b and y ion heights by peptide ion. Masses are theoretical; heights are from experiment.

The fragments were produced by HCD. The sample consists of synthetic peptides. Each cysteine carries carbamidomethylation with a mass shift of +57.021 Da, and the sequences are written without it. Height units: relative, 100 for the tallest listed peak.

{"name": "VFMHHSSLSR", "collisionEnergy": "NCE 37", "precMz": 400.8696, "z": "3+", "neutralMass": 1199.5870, "data": {"175.12": [30, "y1"], "262.15": [6, "y2"], "343.68": [25, "y6(2+)"], "375.24": [6, "y3"], "412.21": [19, "y7(2+)"], "462.27": [23, "y4"], "477.73": [3, "y8(2+)"], "549.30": [90, "y5"], "686.36": [100, "y6"], "823.42": [17, "y7"]}}

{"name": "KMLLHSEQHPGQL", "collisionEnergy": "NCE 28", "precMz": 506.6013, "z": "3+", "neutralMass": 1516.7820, "data": {"132.10": [19, "y1"], "260.16": [10, "y2"], "312.19": [21, "b5(2+)"], "317.18": [4, "y3"], "355.70": [6, "b6(2+)"], "373.23": [2, "b3"], "414.23": [100, "y4"], "420.23": [15, "b7(2+)"], "484.26": [4, "b8(2+)"], "486.31": [10, "b4"], "516.75": [17, "y9(2+)"], "551.29": [4, "y5"], "552.78": [77, "b9(2+)"], "573.29": [8, "y10(2+)"], "623.37": [6, "b5"], "629.83": [48, "y11(2+)"], "679.35": [4, "y6"], "693.85": [25, "b12(2+)"], "695.35": [65, "y12(2+)"], "808.39": [4, "y7"], "839.44": [2, "b7"], "895.43": [15, "y8"], "967.50": [6, "b8"]}}

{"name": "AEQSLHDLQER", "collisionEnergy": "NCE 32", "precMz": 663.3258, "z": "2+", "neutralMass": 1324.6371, "data": {"175.12": [19, "y1"], "201.09": [23, "b2"], "304.16": [7, "y2"], "329.15": [15, "b3"], "399.20": [25, "y6(2+)"], "416.18": [17, "b4"], "432.22": [10, "y3"], "455.74": [7, "y7(2+)"], "499.26": [14, "y8(2+)"], "529.26": [3, "b5"], "545.30": [35, "y4"], "563.29": [22, "y9(2+)"], "627.81": [14, "y10(2+)"], "660.33": [55, "y5"], "666.32": [9, "b6"], "781.35": [10, "b7"], "797.39": [100, "y6"], "894.43": [4, "b8"], "910.47": [28, "y7"], "997.51": [48, "y8"], "1022.49": [3, "b9"], "1125.56": [11, "y9"], "1151.53": [3, "b10"]}}

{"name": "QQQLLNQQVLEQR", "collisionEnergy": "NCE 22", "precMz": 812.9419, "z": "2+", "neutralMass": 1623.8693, "data": {"175.12": [14, "y1"], "257.12": [24, "b2"], "303.18": [34, "y2"], "385.18": [17, "b3"], "432.22": [52, "y3"], "498.27": [17, "b4"], "545.30": [62, "y4"], "611.35": [17, "b5"], "620.85": [7, "y10(2+)"], "644.37": [28, "y5"], "684.88": [17, "y11(2+)"], "725.39": [7, "b6"], "748.91": [7, "y12(2+)"], "772.43": [31, "y6"], "853.45": [7, "b7"], "900.49": [31, "y7"], "981.51": [3, "b8"], "1014.53": [100, "y8"], "1080.58": [7, "b9"], "1127.62": [55, "y9"], "1193.66": [10, "b10"], "1240.70": [24, "y10"], "1322.71": [3, "b11"], "1368.76": [28, "y11"]}}

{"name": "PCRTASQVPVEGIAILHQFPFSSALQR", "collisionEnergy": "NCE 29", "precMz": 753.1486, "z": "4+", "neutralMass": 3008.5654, "data": {"175.12": [13, "y1"], "337.16": [4, "b6(2+)"], "401.19": [95, "b7(2+)"], "414.19": [4, "b3"], "416.26": [4, "y3"], "450.72": [49, "b8(2+)"], "453.25": [7, "y8(2+)"], "487.30": [4, "y4"], "499.25": [22, "b9(2+)"], "548.78": [9, "b10(2+)"], "574.33": [5, "y5"], "586.28": [7, "b5"], "613.30": [7, "b11(2+)"], "641.81": [5, "b12(2+)"], "659.34": [15, "y11(2+)"], "661.36": [11, "y6"], "673.31": [7, "b6"], "698.36": [5, "b13(2+)"], "702.37": [4, "b19(3+)"], "704.05": [45, "y19(3+)"], "715.88": [7, "y12(2+)"], "772.42": [7, "y13(2+)"], "801.37": [64, "b7"], "807.94": [18, "y14(2+)"], "808.43": [25, "y7"], "864.48": [9, "y15(2+)"], "865.44": [5, "b24(3+)"], "892.99": [31, "y16(2+)"], "900.44": [93, "b8"], "905.48": [51, "y8"], "915.49": [4, "b17(2+)"], "957.52": [42, "y17(2+)"], "971.51": [4, "y26(3+)"], "979.52": [5, "b18(2+)"], "1007.05": [18, "y18(2+)"], "1052.55": [27, "y9"], "1053.05": [4, "b19(2+)"], "1055.58": [100, "y19(2+)"], "1096.56": [4, "b10"], "1180.61": [16, "y10"], "1282.62": [2, "b12"], "1317.67": [16, "y11"], "1430.75": [9, "y12"], "1543.84": [2, "y13"], "1614.88": [2, "y14"]}}

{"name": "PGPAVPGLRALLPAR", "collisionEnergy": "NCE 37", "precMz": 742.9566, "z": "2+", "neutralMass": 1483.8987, "data": {"155.08": [23, "b2"], "175.12": [64, "y1"], "252.13": [18, "b3"], "323.17": [100, "b4"], "343.21": [16, "y3"], "422.24": [33, "b5"], "456.29": [5, "y4"], "532.34": [23, "y10(2+)"], "569.38": [3, "y5"], "571.86": [2, "b12(2+)"], "581.87": [8, "y11(2+)"], "640.41": [11, "y6"], "665.92": [18, "y13(2+)"], "694.43": [20, "y14(2+)"], "845.50": [3, "b9"], "1029.62": [8, "b11"], "1063.67": [25, "y10"], "1142.70": [13, "b12"], "1310.79": [20, "b14"]}}

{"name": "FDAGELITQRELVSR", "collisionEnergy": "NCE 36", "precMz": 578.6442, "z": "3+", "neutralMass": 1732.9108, "data": {"175.12": [16, "y1"], "262.15": [4, "y2"], "263.10": [35, "b2"], "334.14": [2, "b3"], "474.30": [4, "y4"], "494.78": [11, "y8(2+)"], "551.32": [12, "y9(2+)"], "603.35": [5, "y5"], "607.86": [34, "y10(2+)"], "672.39": [12, "y11(2+)"], "700.90": [53, "y12(2+)"], "736.41": [100, "y13(2+)"], "793.93": [54, "y14(2+)"]}}

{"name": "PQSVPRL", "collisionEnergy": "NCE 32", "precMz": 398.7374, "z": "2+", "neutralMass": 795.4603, "data": {"132.10": [2, "y1"], "226.12": [21, "b2"], "288.20": [2, "y2"], "313.15": [5, "b3"], "333.19": [2, "b6(2+)"], "385.26": [27, "y3"], "484.32": [10, "y4"], "571.36": [100, "y5"], "699.41": [77, "y6"]}}

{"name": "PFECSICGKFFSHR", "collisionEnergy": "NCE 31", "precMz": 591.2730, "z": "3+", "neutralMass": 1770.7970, "data": {"175.12": [31, "y1"], "245.13": [39, "b2"], "273.64": [2, "y4(2+)"], "312.18": [9, "y2"], "347.18": [4, "y5(2+)"], "374.17": [17, "b3"], "399.21": [22, "y3"], "411.22": [4, "y6(2+)"], "439.74": [5, "y7(2+)"], "519.75": [21, "y8(2+)"], "534.20": [8, "b4"], "546.28": [38, "y4"], "576.29": [10, "y9(2+)"], "613.77": [4, "b10(2+)"], "619.81": [21, "y10(2+)"], "621.23": [10, "b5"], "693.35": [66, "y5"], "699.82": [62, "y11(2+)"], "734.32": [5, "b6"], "764.35": [94, "y12(2+)"], "799.35": [2, "b13(2+)"], "821.44": [8, "y6"], "837.88": [100, "y13(2+)"], "878.46": [33, "y7"], "894.35": [2, "b7"], "1038.49": [35, "y8"], "1079.46": [1, "b9"], "1151.58": [6, "y9"], "1238.61": [8, "y10"], "1398.64": [2, "y11"]}}

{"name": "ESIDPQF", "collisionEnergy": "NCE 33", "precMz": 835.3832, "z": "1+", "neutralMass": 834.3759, "data": {"166.09": [2, "y1"], "217.08": [5, "b2"], "294.14": [21, "y2"], "391.20": [100, "y3"], "445.19": [6, "b4"], "506.22": [11, "y4"], "670.30": [4, "b6"]}}

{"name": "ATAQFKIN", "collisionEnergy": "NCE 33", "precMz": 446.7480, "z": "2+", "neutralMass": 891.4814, "data": {"133.06": [52, "y1"], "173.09": [86, "b2"], "244.13": [5, "b3"], "246.14": [24, "y2"], "261.16": [32, "y4(2+)"], "325.19": [9, "y5(2+)"], "372.19": [6, "b4"], "374.24": [55, "y3"], "519.26": [7, "b5"], "521.31": [100, "y4"], "649.37": [37, "y5"], "720.40": [35, "y6"], "760.44": [7, "b7"]}}